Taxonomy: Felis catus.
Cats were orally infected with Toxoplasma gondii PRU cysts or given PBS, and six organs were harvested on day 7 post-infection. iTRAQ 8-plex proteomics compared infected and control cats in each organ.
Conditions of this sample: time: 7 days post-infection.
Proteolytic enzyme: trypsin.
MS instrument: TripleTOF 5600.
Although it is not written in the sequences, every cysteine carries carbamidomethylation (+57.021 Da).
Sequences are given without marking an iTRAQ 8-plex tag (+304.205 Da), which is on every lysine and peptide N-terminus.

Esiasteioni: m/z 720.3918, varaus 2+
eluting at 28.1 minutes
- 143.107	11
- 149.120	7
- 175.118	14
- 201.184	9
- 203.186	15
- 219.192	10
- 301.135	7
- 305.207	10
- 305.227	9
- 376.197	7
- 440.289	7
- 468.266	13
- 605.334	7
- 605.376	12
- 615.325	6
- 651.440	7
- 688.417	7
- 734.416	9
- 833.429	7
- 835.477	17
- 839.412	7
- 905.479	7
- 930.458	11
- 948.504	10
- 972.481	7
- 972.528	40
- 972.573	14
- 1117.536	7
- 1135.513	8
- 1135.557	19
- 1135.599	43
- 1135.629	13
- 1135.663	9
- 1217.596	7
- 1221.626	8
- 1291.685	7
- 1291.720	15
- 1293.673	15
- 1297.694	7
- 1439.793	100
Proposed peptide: YHTEIVFAR 90%
PTMs: only the fixed ones; Formula: C60[13C]7H102N17[15N]O17; Theoretical neutral mass: 1438.7876 Da; Precursor mass error: -12.8 ppm; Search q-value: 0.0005; Species: Felis catus; Neutral mass: 1438.769 Da; Stretches of unproven order: V6-A8
Peak labels: 175.12 [y1]; 376.20 [y3-NH3]; 440.29 [a1]; 605.33 [b2]; 605.38 [y5]; 734.42 [y6]; 835.48 [y7]; 948.50 [b5]; 972.53 [y8]; 1439.79 [prec]